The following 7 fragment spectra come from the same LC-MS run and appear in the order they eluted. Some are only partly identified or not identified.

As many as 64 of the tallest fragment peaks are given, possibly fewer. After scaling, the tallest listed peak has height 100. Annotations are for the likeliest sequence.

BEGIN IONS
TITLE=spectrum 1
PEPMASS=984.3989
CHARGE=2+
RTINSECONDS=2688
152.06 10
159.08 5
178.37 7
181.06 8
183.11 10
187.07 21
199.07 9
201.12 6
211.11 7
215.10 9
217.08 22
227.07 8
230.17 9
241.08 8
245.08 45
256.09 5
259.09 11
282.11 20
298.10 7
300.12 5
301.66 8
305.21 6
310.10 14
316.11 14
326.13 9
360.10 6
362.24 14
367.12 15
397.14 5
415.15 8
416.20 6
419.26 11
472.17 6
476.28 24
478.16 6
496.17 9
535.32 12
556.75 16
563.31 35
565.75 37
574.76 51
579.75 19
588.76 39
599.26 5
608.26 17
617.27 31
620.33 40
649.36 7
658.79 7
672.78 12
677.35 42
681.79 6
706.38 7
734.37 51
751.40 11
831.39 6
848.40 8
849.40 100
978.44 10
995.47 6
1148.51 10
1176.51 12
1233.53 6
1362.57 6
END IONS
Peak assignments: 362.24 is b1; 419.26 is b2; 476.28 is b3; 563.31 is b4; 620.33 is b5; 677.35 is b6; 734.37 is b7; 849.40 is b8; 978.44 is b9; 1176.51 is b11; 1233.53 is b12; 1362.57 is b13; 245.08 is y2-18; 360.10 is y3-18; 831.39 is b8-18; 535.32 is a4; 649.36 is a6; 706.38 is a7; 1148.51 is a11; 159.08 is internal EG-28; 181.06 is internal ES[Dehydrated]-18; 187.07 is internal EG; 199.07 is internal ES[Dehydrated]; 215.10 is internal VD; 241.08 is internal EE-18; 256.09 is internal S[Dehydrated]EG; 259.09 is internal EE; 298.10 is internal EGE-18; 316.11 is internal EGE; 305.21 is intact tag
ID: [TMTpro]-GGGSGGGDES[Dehydrated]EGEEVDED (prob. 80%); [TMTpro]-GGGSGGGDESE[Dehydrated]GEEVDED (prob. 10%)
Same sequence; the site is what is uncertain.

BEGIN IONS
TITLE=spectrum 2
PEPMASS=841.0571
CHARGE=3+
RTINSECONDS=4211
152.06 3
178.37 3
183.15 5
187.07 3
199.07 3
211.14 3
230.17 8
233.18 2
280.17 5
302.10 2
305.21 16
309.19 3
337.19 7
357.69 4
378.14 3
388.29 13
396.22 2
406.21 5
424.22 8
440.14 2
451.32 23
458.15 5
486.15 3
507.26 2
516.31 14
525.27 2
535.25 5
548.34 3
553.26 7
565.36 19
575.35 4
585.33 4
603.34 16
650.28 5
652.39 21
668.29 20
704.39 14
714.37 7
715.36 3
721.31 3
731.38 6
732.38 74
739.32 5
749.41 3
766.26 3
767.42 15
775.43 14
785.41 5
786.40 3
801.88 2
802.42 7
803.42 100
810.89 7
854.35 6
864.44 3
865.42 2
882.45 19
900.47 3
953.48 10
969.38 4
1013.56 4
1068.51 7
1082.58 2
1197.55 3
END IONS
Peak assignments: 451.32 is y1; 565.36 is y2; 652.39 is y3; 767.42 is y4; 882.45 is y5; 953.48 is y6; 1068.51 is y7; 1197.55 is y8; 516.31 is b2; 603.34 is b3; 732.38 is b4; 803.42 is b5; 900.47 is b6; 1013.56 is b7; 548.34 is y2-17; 749.41 is y4-18; 864.44 is y5-18; 865.42 is y5-17; 810.89 is y13-98(2+); 585.33 is b3-18; 714.37 is b4-18; 715.36 is b4-17; 785.41 is b5-18; 786.40 is b5-17; 1082.58 is b8-98; 575.35 is a3; 704.39 is a4; 775.43 is a5; 183.15 is internal PL-28; 187.07 is internal DA; 211.14 is internal PL; 302.10 is internal DAD; 378.14 is internal PLS[Phospho]; 305.21 is intact tag
ID: [TMTpro]-PNSEAPLS[Phospho]GSEDADDSNK[TMTpro] (prob. 70%); [TMTpro]-PNSEAPLSGS[Phospho]EDADDSNK[TMTpro] (prob. 30%)
Same sequence; the site is what is uncertain.

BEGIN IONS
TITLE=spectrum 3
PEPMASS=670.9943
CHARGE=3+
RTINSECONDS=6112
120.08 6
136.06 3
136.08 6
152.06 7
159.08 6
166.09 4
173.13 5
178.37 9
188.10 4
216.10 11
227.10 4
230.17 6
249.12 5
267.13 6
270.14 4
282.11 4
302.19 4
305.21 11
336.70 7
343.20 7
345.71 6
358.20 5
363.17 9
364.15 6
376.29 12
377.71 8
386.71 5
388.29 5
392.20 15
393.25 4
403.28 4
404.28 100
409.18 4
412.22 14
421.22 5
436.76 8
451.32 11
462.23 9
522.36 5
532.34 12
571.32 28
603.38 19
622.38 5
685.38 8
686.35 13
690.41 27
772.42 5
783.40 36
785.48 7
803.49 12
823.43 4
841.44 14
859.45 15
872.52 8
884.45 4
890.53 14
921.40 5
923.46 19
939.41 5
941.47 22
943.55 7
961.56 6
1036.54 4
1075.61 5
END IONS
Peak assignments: 358.20 is y3; 571.32 is y5; 686.35 is y6; 783.40 is y7; 392.20 is y7(2+); 884.45 is y8; 941.47 is y9; 404.28 is b1; 923.46 is y9-18; 462.23 is y9-18(2+); 1036.54 is y10-18; 685.38 is b4-98; 772.42 is b5-98; 859.45 is b6-98; 939.41 is b6-18; 376.29 is a1; 159.08 is internal GT; 227.10 is internal PE; 305.21 is intact tag
ID: [TMTpro]-VPS[Phospho]DSSLGTPDGRPEL (prob. 95%)
Modifications: a TMTpro tag on the N-terminus and phosphorylation on S3
Share of listed intensity explained: 49%
Specificity: one end was not made by the enzyme

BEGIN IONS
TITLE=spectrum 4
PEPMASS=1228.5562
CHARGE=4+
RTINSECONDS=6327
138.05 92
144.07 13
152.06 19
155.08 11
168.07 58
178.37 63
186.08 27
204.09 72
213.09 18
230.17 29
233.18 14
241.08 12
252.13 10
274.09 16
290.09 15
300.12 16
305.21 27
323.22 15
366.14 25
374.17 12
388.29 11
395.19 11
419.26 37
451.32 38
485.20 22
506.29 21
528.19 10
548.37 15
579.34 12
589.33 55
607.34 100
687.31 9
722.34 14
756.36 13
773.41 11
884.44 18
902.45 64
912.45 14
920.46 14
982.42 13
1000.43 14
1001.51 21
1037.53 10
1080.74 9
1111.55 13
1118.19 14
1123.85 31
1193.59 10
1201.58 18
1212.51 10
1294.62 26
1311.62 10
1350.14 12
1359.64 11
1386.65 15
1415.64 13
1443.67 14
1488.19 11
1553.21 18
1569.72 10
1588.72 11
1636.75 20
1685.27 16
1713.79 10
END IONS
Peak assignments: 756.36 is y6; 912.45 is y8; 1111.55 is y10; 1311.62 is y12; 1569.72 is y14; 1001.51 is y15(2+); 1201.58 is y19(2+); 1294.62 is y21(2+); 1488.19 is y24(2+); 1636.75 is y27(2+); 1685.27 is y28(2+); 1123.85 is y28(3+); 1713.79 is y29(2+); 419.26 is b1; 506.29 is b2; 687.31 is b3; 1000.43 is b6; 1212.51 is b8; 1350.14 is y22-18(2+); 589.33 is b3-98; 773.41 is b5-98; 902.45 is b6-98; 982.42 is b6-18; 1386.65 is b11-98; 1443.67 is b12-98; 252.13 is internal GPP; 300.12 is internal PDS; 395.19 is internal PPAE; 485.20 is internal PDSGQ; 305.21 is intact tag
ID: [TMTpro]-NST[Phospho]PSEPDSGQGPPAEEEEGEEEAAK[TMTpro]EEAEAQGVRDHESL as its M+1 isotope (prob. 50%); [TMTpro]-NSTPS[Phospho]EPDSGQGPPAEEEEGEEEAAK[TMTpro]EEAEAQGVRDHESL as its M+1 isotope (prob. 35%)
Same sequence; the site is what is uncertain.

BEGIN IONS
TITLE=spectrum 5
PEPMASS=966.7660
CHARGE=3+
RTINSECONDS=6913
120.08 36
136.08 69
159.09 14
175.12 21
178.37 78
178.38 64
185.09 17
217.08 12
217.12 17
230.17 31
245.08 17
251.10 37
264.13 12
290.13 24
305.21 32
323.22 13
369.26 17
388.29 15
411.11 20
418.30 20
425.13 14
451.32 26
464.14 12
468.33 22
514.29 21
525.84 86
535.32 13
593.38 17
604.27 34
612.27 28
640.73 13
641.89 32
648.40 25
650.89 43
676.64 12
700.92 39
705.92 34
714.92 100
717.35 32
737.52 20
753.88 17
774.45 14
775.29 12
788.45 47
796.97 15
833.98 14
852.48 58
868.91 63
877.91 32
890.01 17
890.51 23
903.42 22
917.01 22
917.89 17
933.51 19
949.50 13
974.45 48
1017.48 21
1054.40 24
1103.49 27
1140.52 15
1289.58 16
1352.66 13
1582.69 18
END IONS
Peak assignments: 737.52 is b1; 369.26 is b1(2+); 468.33 is b3(2+); 525.84 is b4(2+); 650.89 is b6(2+); 714.92 is b7(2+); 788.45 is b8(2+); 852.48 is b9(2+); 917.01 is b10(2+); 641.89 is b6-18(2+); 705.92 is b7-18(2+); 120.08 is immonium F; 136.08 is immonium Y; 305.21 is intact tag
ID: [TMTpro]-K[TMTpro]VVDYSQFQESDDADEDY[Phospho]G (prob. 60%); [TMTpro]-K[TMTpro]VVDYSQFQES[Phospho]DDADEDYG (prob. 10%)
Same sequence; the site is what is uncertain.

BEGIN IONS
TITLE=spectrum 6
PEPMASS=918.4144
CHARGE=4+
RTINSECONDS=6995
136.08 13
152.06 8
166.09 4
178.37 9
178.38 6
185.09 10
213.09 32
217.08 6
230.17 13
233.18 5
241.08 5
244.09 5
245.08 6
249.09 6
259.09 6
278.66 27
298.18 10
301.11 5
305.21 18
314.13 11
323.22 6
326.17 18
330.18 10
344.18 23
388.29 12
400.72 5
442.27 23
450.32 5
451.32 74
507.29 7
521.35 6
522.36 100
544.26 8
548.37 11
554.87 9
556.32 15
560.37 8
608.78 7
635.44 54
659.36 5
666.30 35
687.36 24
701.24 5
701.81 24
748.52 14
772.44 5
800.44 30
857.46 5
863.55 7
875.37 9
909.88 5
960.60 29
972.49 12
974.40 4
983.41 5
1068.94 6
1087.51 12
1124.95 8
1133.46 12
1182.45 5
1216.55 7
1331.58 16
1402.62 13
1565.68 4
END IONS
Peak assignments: 451.32 is y1; 522.36 is y2; 635.44 is y3; 748.52 is y4; 863.55 is y5; 960.60 is y6; 442.27 is b1; 556.32 is b2; 278.66 is b2(2+); 687.36 is b3; 344.18 is b3(2+); 800.44 is b4; 400.72 is b4(2+); 857.46 is b5; 972.49 is b6; 1087.51 is b7; 544.26 is b7(2+); 1216.55 is b8; 608.78 is b8(2+); 1331.58 is b9; 666.30 is b9(2+); 1402.62 is b10; 701.81 is b10(2+); 1565.68 is b11; 1182.45 is b18(2+); 875.37 is b13-98(2+); 983.41 is b15-98(2+); 1068.94 is b17-98(2+); 1133.46 is b18-98(2+); 659.36 is a3; 772.44 is a4; 185.09 is internal PD-28; 213.09 is internal PD; 217.08 is internal SE; 244.09 is internal NE; 245.08 is internal DE; 249.09 is internal M[Oxidation]T; 301.11 is internal EGN; 314.13 is internal TPD; 326.17 is internal PDI; 136.08 is immonium Y; 305.21 is intact tag
ID: [TMTpro]-HNMIGDDEDAYS[Phospho]DSEGNEVM[Oxidation]TPDILAK[TMTpro] (prob. 85%); [TMTpro]-HNMIGDDEDAYSDS[Phospho]EGNEVM[Oxidation]TPDILAK[TMTpro] (prob. 10%)
Same sequence; the site is what is uncertain.
Modifications: a TMTpro tag on the N-terminus, phosphorylation on S12, oxidation on M20 and a TMTpro tag on K27
Share of listed intensity explained: 82%
Specificity: one end was not made by the enzyme

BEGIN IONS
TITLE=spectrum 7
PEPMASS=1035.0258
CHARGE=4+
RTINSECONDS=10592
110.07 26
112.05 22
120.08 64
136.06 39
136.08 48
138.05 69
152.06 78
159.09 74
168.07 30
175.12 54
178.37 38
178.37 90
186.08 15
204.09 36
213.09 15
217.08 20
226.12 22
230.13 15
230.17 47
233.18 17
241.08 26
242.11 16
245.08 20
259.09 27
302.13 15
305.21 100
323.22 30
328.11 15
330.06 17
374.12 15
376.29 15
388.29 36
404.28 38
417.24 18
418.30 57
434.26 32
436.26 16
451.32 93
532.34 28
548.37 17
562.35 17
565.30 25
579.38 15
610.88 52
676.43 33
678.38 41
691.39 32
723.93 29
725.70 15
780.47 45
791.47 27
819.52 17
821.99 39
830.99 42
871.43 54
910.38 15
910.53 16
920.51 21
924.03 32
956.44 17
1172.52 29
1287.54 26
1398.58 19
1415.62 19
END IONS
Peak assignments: 175.12 is y1; 417.24 is y3; 871.43 is y6; 1172.52 is y9; 1287.54 is y10; 1415.62 is y11; 404.28 is b1; 562.35 is b3; 691.39 is b4; 610.88 is b6(2+); 723.93 is b8(2+); 780.47 is b9(2+); 830.99 is b10(2+); 924.03 is b11(2+); 1398.58 is y11-17; 821.99 is b10-18(2+); 376.29 is a1; 120.08 is immonium F; 136.08 is immonium Y; 159.09 is immonium W; 305.21 is intact tag
ID: [TMTpro]-VTGEPK[TMTpro]PEITWWFEGEILQDGEDYQYIER as its M+1 isotope (prob. 99%)
Modifications: a TMTpro tag on the N-terminus and a TMTpro tag on K6
Share of listed intensity explained: 40%

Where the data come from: Source species: Mus musculus. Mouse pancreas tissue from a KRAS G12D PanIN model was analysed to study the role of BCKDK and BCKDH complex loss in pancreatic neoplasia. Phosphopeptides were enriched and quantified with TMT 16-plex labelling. Experimental condition: material: pancreas tissue; extract: phosphopeptide enrichment (Fe-NTA). Digestion: trypsin. The fragmentation method was HCD, and the measurements were made on Orbitrap Fusion Lumos.